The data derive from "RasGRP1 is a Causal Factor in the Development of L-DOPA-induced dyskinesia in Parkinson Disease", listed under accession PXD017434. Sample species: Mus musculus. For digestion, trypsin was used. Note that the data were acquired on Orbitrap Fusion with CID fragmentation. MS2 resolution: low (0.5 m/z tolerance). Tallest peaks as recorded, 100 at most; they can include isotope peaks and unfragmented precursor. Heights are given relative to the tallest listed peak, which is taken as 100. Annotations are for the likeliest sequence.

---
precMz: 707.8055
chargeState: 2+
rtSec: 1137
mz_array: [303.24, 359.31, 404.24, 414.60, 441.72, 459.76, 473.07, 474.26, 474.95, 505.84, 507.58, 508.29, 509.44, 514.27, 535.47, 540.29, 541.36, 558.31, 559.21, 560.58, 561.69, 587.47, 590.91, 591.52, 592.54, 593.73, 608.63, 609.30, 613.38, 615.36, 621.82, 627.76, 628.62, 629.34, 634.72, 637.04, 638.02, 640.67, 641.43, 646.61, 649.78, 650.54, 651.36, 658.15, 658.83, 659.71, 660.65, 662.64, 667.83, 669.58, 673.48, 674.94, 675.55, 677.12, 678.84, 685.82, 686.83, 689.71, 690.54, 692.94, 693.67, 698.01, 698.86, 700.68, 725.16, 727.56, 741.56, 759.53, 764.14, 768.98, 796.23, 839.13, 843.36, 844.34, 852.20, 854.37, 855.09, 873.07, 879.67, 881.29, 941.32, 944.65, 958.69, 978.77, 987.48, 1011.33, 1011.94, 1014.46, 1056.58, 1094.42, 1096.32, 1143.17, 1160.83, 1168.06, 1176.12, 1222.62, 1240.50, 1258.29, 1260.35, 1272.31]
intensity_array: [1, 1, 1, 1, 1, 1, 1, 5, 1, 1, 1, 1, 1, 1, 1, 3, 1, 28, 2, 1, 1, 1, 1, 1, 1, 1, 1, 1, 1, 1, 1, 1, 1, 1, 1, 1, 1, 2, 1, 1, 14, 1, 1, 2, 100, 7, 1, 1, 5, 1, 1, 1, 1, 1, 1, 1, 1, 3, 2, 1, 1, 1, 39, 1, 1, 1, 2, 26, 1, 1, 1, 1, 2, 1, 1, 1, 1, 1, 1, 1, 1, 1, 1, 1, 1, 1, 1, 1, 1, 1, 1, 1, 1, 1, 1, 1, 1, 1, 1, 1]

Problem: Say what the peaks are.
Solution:
558.31	y(5)
474.26	b(2) +(+229.16)-ED
540.29	y(5)-H2O
759.53	b(5)-H3PO4
658.83	precursor-H3PO4(2+)
698.86	precursor-H2O(2+)
541.36	y(5)-H2O M+1
559.21	y(5) M+1

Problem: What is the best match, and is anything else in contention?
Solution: (+229.16)-EDSES(+79.97)PGTQR, 95%